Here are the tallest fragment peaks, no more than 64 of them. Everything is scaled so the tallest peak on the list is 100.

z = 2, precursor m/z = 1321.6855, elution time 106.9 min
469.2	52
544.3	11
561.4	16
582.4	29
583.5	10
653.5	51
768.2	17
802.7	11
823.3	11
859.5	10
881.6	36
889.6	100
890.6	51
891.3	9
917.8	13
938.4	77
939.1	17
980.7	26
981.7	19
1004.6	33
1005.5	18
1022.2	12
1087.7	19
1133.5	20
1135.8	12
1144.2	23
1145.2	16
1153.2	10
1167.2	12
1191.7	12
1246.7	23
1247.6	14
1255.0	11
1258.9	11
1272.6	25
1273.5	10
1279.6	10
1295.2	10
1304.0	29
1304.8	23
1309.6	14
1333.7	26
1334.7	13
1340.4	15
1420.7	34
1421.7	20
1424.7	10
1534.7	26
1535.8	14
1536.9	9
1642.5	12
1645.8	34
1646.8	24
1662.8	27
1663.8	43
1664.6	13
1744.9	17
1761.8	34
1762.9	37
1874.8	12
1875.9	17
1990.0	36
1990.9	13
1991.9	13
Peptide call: (fo)-VVELLADIVQNSSLEDSQIEKER
P(correct): 90%
PTMs: formylation on the N-terminus
Elemental formula: C112H188N30O43
Monoisotopic mass: 2641.3447 Da
Precursor error: +4.5 ppm
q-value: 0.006
Protein: Cytochrome b-c1 complex subunit 1, mitochondrial (Uqcrc1, Q9CZ13)
Position in protein: 143-165
Observed mass: 2641.356 Da
Fragment ions:
469.2: b4
544.3: y4-NH3
561.4: y4
582.4: b5
583.5: b5 iso1
653.5: b6
768.2: y13++ or b7
802.7: y6
881.6: b8
889.6: y7
890.6: y7 iso1
938.4: y16++
980.7: b9
981.7: b9 iso1
1004.6: y8
1005.5: y8 iso1
1087.7: y19++
1133.5: y9
1144.2: y20++
1246.7: y10
1247.6: y10 iso1
1309.6: b12
1333.7: y11
1334.7: y11 iso1
1420.7: y12
1421.7: y12 iso1
1534.7: y13
1535.8: y13 iso1
1645.8: y14-NH3
1646.8: y14-NH3 iso1
1662.8: y14
1744.9: y15-NH3
1761.8: y15
1762.9: y15 iso1
1874.8: y16
1875.9: y16 iso1
1990.0: y17
1990.9: y17 iso1

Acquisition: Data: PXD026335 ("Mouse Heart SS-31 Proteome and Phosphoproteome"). The sample derives from Mus musculus. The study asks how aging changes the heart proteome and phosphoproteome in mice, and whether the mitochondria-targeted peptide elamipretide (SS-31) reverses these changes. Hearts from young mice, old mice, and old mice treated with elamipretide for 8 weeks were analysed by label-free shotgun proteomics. Recorded for this sample: material: heart; extract: phosphopeptide enrichment (Fe-IMAC); method: LTQ Orbitrap Velos, CID ion trap MS/MS. Digest: trypsin. The fragments were produced by CID. Expect fragment mass errors of up to 0.5 m/z.